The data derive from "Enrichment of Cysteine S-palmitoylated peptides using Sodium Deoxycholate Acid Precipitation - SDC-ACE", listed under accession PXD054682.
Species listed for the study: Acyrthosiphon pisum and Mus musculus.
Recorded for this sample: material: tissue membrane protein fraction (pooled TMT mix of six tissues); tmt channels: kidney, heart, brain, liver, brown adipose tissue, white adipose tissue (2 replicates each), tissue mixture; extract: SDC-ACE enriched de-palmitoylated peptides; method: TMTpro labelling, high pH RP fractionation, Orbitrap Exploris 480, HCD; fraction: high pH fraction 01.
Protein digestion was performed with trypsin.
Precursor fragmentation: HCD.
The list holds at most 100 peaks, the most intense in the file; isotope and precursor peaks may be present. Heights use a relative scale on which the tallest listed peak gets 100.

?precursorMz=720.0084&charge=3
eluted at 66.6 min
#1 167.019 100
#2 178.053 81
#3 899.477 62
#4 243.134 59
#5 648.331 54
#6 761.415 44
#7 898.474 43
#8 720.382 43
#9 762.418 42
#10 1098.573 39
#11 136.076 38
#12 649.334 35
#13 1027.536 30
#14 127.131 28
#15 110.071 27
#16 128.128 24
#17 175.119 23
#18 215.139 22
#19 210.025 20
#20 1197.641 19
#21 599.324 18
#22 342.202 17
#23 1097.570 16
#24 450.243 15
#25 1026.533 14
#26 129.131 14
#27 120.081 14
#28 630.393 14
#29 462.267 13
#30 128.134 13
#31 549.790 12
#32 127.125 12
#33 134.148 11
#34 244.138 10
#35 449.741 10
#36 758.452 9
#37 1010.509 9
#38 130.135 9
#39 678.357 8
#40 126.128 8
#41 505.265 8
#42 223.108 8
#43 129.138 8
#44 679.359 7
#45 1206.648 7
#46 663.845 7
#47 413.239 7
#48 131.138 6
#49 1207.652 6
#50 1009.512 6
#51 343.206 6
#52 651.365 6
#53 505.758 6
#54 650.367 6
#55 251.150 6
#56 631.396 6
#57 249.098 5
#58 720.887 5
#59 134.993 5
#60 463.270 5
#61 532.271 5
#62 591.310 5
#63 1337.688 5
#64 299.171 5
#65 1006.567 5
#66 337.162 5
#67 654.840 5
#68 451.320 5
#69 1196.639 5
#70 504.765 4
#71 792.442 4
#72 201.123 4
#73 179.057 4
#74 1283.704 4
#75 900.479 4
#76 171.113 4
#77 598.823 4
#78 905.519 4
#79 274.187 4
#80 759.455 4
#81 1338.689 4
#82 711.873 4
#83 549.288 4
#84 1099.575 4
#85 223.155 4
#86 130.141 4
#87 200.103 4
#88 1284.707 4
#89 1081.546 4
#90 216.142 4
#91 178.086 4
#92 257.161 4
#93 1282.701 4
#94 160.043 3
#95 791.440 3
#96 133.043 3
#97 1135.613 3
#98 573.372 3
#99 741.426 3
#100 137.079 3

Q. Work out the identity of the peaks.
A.
- 110.071: Imm-H
- 120.081: Imm-F
- 133.043: Imm-C(cam)
- 136.076: Imm-Y
- 137.079: Imm-Y isotope
- 175.119: y1
- 223.108: a2
- 257.161: y2-NH3
- 274.187: y2
- 573.372: y5
- 630.393: y6
- 631.396: y6 isotope
- 741.426: y7-NH3
- 758.452: y7
- 759.455: y7 isotope
- 905.519: y8
- 1006.567: y9
- 1135.613: y10
- 1206.648: y11
- 1207.652: y11 isotope
- 1337.688: y12
- 1338.689: y12 isotope

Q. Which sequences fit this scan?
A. {"YSSVC[+57.0215]SHMAETFQGSLVVR": "firm, 99%"}

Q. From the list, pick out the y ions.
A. y1, y2, y5, y6, y7, y8, y9, y10, y11 and y12.

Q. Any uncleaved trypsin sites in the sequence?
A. Missed cleavages: none.

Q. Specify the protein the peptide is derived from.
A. ATP-binding cassette sub-family C member 6 (Abcc6, Q9R1S7, Mus musculus), residues 1115 to 1133.

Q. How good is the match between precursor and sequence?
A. Expected m/z 720.0067; deviation +2.3 ppm.